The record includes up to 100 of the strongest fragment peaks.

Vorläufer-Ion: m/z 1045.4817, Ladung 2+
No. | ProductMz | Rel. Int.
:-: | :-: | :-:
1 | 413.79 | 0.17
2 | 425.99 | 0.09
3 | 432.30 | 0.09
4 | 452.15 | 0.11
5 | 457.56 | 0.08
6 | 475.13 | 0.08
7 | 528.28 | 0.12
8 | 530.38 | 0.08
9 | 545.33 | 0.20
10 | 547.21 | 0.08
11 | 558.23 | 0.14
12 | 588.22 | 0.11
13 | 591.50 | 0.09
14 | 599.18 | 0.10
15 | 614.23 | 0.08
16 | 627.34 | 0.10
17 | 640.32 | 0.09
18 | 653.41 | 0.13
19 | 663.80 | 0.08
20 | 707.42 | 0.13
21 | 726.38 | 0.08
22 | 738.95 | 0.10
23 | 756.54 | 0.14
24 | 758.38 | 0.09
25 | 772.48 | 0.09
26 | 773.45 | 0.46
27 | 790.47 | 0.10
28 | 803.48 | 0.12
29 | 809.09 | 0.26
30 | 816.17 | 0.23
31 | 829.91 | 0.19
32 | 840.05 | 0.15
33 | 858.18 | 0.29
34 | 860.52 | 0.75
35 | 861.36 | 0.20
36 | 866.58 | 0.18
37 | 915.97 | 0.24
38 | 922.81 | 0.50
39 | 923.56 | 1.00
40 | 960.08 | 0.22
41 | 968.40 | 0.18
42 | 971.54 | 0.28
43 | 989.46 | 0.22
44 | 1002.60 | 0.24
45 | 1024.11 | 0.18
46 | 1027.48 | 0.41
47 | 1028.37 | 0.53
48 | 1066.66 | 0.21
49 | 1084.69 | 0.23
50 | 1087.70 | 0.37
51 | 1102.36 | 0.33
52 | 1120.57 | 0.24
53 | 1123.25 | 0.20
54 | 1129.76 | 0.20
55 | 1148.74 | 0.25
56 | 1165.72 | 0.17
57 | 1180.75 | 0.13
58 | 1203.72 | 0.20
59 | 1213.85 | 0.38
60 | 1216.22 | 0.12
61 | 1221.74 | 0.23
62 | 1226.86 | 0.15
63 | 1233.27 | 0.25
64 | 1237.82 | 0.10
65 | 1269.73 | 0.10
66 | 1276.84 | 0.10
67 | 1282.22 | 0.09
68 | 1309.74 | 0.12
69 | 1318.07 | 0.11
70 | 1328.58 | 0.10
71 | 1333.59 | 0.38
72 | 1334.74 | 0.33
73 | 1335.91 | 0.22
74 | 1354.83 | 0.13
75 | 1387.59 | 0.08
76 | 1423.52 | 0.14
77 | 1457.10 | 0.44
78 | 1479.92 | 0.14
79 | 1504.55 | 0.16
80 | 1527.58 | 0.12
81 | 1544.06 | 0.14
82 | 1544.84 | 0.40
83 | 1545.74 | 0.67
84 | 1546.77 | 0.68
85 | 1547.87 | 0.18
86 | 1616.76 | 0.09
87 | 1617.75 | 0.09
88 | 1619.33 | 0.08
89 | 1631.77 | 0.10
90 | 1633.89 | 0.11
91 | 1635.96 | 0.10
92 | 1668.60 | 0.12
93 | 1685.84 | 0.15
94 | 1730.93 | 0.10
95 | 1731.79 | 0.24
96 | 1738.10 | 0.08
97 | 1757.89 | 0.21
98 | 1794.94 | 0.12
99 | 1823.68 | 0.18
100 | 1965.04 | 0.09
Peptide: MDINAPDMDVQGPDWHLK(+8)
P(correct): 99%
Molecular formula: C84[13C]6H136N22[15N]2O29S2 | Mass error: +0.0 ppm | Bond coverage: 11 of 17 | Organism: Mus musculus | Measured neutral mass: 2088.949 Da
Assigned peaks: [(528.28, "b(5)-NH3"), (545.33, "b(5)"), (591.50, "y(4)"), (614.23, "a(6)"), (773.45, "y(13)(2+)"), (803.48, "y(6)"), (809.09, "y(14)(2+)"), (860.52, "y(7)"), (861.36, "y(7) iso1"), (922.81, "y(16)(2+)"), (1087.70, "y(9)"), (1102.36, "b(10)"), (1333.59, "y(11)"), (1334.74, "y(11) iso1"), (1545.74, "y(13)"), (1546.77, "y(13) iso1"), (1616.76, "y(14)"), (1617.75, "y(14) iso1"), (1668.60, "b(15)-NH3"), (1685.84, "b(15)"), (1730.93, "y(15)")]

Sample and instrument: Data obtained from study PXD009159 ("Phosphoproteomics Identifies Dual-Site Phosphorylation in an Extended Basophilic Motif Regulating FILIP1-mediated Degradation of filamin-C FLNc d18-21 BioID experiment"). The sample material stems from Mus musculus. Sample conditions: strain: C2; material: myotubes; treatment: electrical pulse stimulation 4 h; time: differentiation day 4; extract: streptavidin pull-down of biotinylated proteins; mixed conditions: BirA* control, BirA*-FLNc d18-21 with biotin, BirA*-FLNc d18-21 without biotin. For digestion, trypsin was used. Acquired on LTQ Orbitrap Elite. Fragment tolerance: 0.5 m/z.